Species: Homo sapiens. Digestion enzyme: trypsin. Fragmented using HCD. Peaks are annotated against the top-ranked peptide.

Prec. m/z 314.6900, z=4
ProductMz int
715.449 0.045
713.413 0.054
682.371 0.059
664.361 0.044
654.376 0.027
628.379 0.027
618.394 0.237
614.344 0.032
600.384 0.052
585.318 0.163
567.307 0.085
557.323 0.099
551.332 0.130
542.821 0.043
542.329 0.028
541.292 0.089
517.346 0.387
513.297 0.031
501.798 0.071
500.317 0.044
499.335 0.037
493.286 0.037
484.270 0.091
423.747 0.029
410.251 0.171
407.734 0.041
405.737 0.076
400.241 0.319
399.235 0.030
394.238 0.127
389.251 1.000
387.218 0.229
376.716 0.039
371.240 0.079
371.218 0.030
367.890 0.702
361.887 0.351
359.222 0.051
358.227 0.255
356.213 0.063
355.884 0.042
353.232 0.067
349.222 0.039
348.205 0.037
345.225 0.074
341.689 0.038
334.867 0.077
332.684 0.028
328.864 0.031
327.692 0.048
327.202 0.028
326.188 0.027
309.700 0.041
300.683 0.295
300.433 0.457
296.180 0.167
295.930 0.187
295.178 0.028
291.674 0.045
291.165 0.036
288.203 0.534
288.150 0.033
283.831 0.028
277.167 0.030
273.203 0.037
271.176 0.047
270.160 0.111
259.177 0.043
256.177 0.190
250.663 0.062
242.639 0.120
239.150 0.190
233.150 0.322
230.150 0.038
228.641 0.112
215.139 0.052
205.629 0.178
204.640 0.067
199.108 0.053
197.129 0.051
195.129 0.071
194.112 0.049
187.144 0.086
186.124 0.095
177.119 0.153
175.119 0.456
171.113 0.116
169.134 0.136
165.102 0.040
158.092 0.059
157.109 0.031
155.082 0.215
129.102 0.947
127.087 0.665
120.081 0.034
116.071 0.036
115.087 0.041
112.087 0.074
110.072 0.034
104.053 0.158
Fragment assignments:
175.119 → y1
288.203 → y2
389.251 → y3
195.129 → y3++
517.346 → y4
259.177 → y4++
618.394 → y5
309.700 → y5++
715.449 → y6
358.227 → y6++
239.150 → y6+++
423.747 → y7++
501.798 → y8++
334.867 → y8+++
551.332 → y9++
367.890 → y9+++
400.241 → y10+++
300.433 → y10++++
155.082 → b2
410.251 → b4
205.629 → b4++
541.292 → b5
157.109 → y1-H2O
158.092 → y1-NH3
271.176 → y2-NH3
371.240 → y3-H2O
186.124 → y3-H2O++
499.335 → y4-H2O
500.317 → y4-NH3
250.663 → y4-NH3++
600.384 → y5-H2O
349.222 → y6-H2O++
493.286 → y8-NH3++
542.329 → y9-H2O++
542.821 → y9-NH3++
127.087 → a2
513.297 → a5
169.134 → internal PV-CO
171.113 → internal PT-CO
187.144 → internal TL-CO
197.129 → internal PV
199.108 → internal PT
215.139 → internal TL
230.150 → internal TK
256.177 → internal VR
288.150 → internal RM
327.202 → internal PTK
353.232 → internal PVR
387.218 → internal VRM
484.270 → internal PVRM
682.371 → internal PVRMPT
104.053 → immonium M
112.087 → immonium R-NH3
300.683 → y10++++ 13C
Matches:
  GPVRMPTKTLR: strong, 90%
Precursor mass error: +6.2 ppm
Protein: Small ribosomal subunit protein uS10 (RPS20, P60866)
Location: 52-62